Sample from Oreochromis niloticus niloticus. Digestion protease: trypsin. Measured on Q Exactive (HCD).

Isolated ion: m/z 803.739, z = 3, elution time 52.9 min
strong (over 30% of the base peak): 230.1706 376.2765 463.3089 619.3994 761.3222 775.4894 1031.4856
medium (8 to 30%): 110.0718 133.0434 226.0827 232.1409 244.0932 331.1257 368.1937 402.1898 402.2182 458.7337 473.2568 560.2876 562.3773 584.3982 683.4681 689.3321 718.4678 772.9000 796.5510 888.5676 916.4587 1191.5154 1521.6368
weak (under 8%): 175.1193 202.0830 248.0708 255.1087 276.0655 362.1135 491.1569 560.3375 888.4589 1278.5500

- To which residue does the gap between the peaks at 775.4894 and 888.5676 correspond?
  It works out to 113.0782, which fits leucine or isoleucine (L/I) (residue mass 113.0841).

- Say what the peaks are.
  376.2765 (y1) | 463.3089 (y2) | 562.3773 (y3) | 619.3994 (y4) | 718.4678 (y5) | 775.4894 (y6) | 888.5676 (y7) | 402.2182 (b2) | 473.2568 (b3) | 560.2876 (b4) | 689.3321 (b5) | 916.4587 (b7) | 1031.4856 (b8) | 1191.5154 (b9) | 1278.5500 (b10) | 1521.6368 (b12) | 888.4589 (a7) | 202.0830 (SN internal) | 226.0827 (EN-H2O internal) | 244.0932 (EN internal) | 248.0708 (C(+57.02)S internal) | 276.0655 (DC(+57.02) internal) | 331.1257 (SEN internal) | 362.1135 (C(+57.02)SN internal) | 491.1569 (C(+57.02)SNE internal) | 133.0434 (C(cam) immonium) | 230.1706 (tag ion)

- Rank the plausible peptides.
  (+229.16)-GDASENLDC(+57.02)SNEIGVGVSK(+229.16)
Certainty: 0.99

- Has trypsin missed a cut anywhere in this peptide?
  It has none.

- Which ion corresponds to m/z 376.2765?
  m/z: 376.2765 | Ion: y1 | Description: the last residue (K), charge 1+

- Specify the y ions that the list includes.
  y1, y2, y3, y4, y5, y6 and y7.